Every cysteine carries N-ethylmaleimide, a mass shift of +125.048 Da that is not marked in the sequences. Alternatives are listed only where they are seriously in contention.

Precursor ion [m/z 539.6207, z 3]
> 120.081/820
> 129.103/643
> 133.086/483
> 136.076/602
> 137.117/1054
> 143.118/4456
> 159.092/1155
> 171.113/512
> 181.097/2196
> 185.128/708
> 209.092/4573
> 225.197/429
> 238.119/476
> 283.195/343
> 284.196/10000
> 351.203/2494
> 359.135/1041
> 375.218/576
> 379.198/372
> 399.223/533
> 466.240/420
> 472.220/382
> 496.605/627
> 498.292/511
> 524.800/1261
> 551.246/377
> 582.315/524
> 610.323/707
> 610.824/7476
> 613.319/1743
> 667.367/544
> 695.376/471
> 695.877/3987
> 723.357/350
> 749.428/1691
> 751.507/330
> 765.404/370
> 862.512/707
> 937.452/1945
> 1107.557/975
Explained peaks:
m/z 284.196: y2
m/z 610.824: y10 2+
m/z 209.092: b2-H2O
m/z 143.118: int. GL-CO
m/z 695.877: y12 2+
m/z 613.319: y5
m/z 749.428: y6
m/z 524.800: y8 2+
m/z 159.092: W immonium
m/z 359.135: int. GDW
m/z 185.128: y1
m/z 862.512: y7
m/z 496.605: y13 3+
m/z 375.218: y6 2+
m/z 667.367: y11 2+
m/z 399.223: y3
m/z 582.315: y9 2+
m/z 171.113: int. GL
m/z 498.292: y4
m/z 466.240: int. K[Label:13C(6)15N(2)]DVD
m/z 472.220: int. LGDW
m/z 551.246: b6-H2O
m/z 379.198: b4-H2O
Best candidate: EPGLGDWLK[Label:13C(6)15N(2)]DVDVR[Label:13C(6)15N(4)]
Match probability: 99%
Modified residues: a heavy SILAC label on K9 and a heavy SILAC label on R14 | Chemical formula: C59[13C]12H111N13[15N]6O23 | Theoretical neutral mass: 1615.8325 Da | Intensity explained: 75% | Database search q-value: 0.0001 | Protein's organism: Drosophila melanogaster | Neutral mass: 1615.840 Da | Residues the ladder does not order: none

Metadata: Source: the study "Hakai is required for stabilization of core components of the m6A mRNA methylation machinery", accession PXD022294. The sample analysed here came from Drosophila melanogaster. The sample: strain: S2R+; material: cells; silac mix: Hakai knockdown (heavy) vs lacZ control knockdown (light), forward. Protease for the digest: trypsin. Which instrument and fragmentation? Q Exactive Plus and HCD.